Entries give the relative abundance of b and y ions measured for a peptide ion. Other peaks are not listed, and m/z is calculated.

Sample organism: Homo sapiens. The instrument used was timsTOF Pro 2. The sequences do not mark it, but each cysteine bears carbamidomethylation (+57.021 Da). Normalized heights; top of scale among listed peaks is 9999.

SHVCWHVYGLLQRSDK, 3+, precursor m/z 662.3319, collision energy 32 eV
225.098 [5322] b2
317.169 [5761] y5++
324.167 [3300] b3
349.172 [3252] y3
404.171 [7387] b6++
453.706 [5517] b7++
535.237 [4877] b8++
540.296 [5122] y9++
563.748 [4975] b9++
589.830 [6108] y10++
620.290 [7636] b10++
633.331 [3794] y5
658.359 [7338] y11++
670.277 [1379] b5
676.832 [4187] b11++
740.861 [4187] b12++
746.416 [4284] y6
751.399 [6503] y12++
807.336 [3152] b6
831.414 [9506] y13++
859.500 [5761] y7
880.949 [9999] y14++
906.404 [2413] b7
916.521 [5219] y8
919.941 [3349] b15++
1079.584 [8471] y9
1126.489 [542] b9
1178.653 [1527] y10
1239.573 [3054] b10

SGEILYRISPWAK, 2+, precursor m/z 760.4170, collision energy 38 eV
274.103 [3562] b3
387.187 [5956] b4
501.282 [5956] y4
588.314 [9999] y5
701.398 [4863] y6
819.436 [4108] b7
857.499 [4521] y7
932.520 [3835] b8
1019.552 [7533] b9
1020.562 [4177] y8
1116.605 [4931] b10
1133.647 [6303] y9
1302.684 [2534] b11
1373.721 [5546] b12
1375.773 [2261] y11

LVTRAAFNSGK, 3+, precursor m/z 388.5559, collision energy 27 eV
291.166 [6337] y3
405.209 [4587] y4
476.254 [5517] y9++
525.788 [9999] y10++
541.346 [6801] b5
552.278 [4689] y5
612.383 [4484] b6
623.315 [2319] y6
694.352 [5410] y7
759.451 [567] b7
850.453 [4794] y8
873.494 [2990] b8
951.501 [2834] y9

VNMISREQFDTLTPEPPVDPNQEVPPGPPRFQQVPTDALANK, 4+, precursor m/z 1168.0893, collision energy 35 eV
415.224 [5488] y8++
717.856 [6664] b12++
768.380 [9999] b13++
881.427 [7011] b15++
958.477 [2500] b8
967.018 [8193] y18++
1105.546 [5624] b9
1535.752 [2153] b13
1567.799 [6039] y29++
1618.323 [5834] y30++

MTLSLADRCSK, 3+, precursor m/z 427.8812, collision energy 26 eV
425.216 [7729] y7++
468.732 [7519] y8++
525.274 [5175] y9++
550.277 [6948] y4
575.798 [8295] y10++
665.304 [4255] y5
736.341 [9999] y6
849.425 [3972] y7
936.457 [7021] y8

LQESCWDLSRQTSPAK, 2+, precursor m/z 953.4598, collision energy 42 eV
315.203 [5981] y3
874.474 [5419] y8
919.361 [9999] b7
1102.585 [1776] y10
1664.770 [6728] y14

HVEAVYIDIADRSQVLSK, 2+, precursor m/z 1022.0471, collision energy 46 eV
437.214 [5351] b4
536.283 [8886] b5
574.356 [9999] y5
699.346 [2121] b6
812.430 [8383] b7
927.457 [4545] b8
932.516 [6464] y8
1226.605 [5048] b11
1507.812 [4646] y13

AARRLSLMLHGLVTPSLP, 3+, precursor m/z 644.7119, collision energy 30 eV
413.239 [3672] y4
506.808 [6474] b9++
514.287 [2656] y5
575.337 [7533] b10++
709.924 [3430] b13++
739.426 [2610] y14++
760.448 [9999] b14++
852.491 [9901] b16++
895.527 [5556] y16++
899.524 [1063] b8
909.033 [8066] b17++
920.520 [4348] y9
1012.608 [3623] b9